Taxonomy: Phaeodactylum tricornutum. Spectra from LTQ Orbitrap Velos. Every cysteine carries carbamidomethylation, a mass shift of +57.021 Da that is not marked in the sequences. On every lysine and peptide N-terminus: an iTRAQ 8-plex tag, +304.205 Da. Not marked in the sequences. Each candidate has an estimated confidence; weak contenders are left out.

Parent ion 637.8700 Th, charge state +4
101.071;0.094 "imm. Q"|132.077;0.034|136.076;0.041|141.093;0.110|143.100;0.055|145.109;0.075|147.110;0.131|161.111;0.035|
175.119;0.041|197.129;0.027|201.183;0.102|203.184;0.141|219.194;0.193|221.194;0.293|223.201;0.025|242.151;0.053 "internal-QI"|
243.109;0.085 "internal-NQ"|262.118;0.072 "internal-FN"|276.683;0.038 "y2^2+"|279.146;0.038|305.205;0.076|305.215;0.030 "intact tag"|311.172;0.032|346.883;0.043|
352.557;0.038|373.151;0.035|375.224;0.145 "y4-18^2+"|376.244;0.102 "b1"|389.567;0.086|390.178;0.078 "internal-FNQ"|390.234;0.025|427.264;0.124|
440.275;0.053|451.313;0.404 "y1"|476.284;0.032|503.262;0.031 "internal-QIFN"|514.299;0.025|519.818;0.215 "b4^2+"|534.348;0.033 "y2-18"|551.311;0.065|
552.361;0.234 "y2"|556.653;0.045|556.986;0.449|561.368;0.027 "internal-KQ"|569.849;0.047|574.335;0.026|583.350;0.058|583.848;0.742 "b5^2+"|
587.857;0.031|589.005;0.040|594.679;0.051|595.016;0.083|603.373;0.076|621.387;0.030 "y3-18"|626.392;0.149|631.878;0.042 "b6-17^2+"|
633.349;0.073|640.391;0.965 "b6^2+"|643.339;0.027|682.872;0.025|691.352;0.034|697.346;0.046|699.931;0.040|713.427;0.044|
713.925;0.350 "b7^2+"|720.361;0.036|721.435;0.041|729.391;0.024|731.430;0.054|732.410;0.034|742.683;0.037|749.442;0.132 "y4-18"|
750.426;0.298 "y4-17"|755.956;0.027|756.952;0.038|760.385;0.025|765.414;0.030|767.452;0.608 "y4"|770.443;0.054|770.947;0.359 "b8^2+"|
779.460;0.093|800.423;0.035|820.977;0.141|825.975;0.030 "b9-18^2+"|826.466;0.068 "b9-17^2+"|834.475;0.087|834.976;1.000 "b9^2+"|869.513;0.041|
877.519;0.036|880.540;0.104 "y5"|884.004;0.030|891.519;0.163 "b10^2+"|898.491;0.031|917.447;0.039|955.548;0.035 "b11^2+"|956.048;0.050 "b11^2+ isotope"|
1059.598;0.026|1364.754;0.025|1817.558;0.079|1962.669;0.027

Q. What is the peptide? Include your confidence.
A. ATEKQIFNQIQSTK [high, 99%]

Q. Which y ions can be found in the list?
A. y1, y2, y4 and y5.

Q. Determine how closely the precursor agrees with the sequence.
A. Calculated m/z 637.8770 implies an error of -11.0 ppm.

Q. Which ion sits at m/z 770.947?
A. m/z 770.947: b8^2+, the first 8 residues (ATEKQIFN), charge 2+.